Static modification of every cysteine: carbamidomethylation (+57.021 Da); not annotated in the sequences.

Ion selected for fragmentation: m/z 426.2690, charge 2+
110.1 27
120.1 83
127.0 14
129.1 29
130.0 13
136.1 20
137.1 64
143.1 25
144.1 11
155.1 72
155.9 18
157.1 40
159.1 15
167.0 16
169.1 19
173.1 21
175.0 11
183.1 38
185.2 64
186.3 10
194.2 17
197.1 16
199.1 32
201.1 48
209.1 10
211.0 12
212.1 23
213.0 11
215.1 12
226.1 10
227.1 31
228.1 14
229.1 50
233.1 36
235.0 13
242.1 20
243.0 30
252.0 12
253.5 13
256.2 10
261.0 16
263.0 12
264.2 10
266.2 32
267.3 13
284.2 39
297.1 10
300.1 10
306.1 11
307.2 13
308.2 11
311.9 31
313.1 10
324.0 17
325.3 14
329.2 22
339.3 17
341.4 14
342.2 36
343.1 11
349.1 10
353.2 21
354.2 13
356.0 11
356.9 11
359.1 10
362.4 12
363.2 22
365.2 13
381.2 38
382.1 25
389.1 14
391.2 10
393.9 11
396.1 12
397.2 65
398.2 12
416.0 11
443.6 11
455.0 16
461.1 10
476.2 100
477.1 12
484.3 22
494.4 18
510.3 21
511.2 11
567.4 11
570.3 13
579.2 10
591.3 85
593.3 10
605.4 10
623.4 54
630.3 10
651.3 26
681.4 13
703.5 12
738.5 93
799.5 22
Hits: {"IDILIEK[Label:13C(6)15N(2)]": "85%", "LDLLLEK[Label:13C(6)15N(2)]": "15%"}
The sequence fits with Ile and with Leu.
PTMs: a heavy SILAC label on K7; Formula: C33[13C]6H70N6[15N]2O12; Intensity explained: 25%; Bond coverage: 6 of 6; Measured neutral mass: 850.523 Da
Identified fragments, taking the likeliest candidate: 137.1 [y(1)-18], 155.1 [y(1)], 201.1 [a(2)], 211.0 [b(2)-18], 229.1 [b(2)], 284.2 [y(2)], 342.2 [b(3)], 397.2 [y(3)], 398.2 [y(3) M+1], 510.3 [y(4)], 605.4 [y(5)-18], 623.4 [y(5)], 738.5 [y(6)]

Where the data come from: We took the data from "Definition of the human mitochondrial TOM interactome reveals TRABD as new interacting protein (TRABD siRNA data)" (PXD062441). Sample from Homo sapiens. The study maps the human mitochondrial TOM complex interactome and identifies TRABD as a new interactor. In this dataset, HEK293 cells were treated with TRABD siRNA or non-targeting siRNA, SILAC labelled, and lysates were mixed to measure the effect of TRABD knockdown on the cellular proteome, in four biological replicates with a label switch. Recorded for this sample: strain: HEK293 Flp-In T-REx; material: whole cell lysate; medium: SILAC DMEM high glucose with 10% dialyzed FBS; time: 72 h after siRNA transfection; silac mix: TRABD siRNA versus non-targeting siRNA. Protease: trypsin. These are HCD spectra acquired on Orbitrap Ascend. The fragment scans are low resolution (about ±0.5 m/z).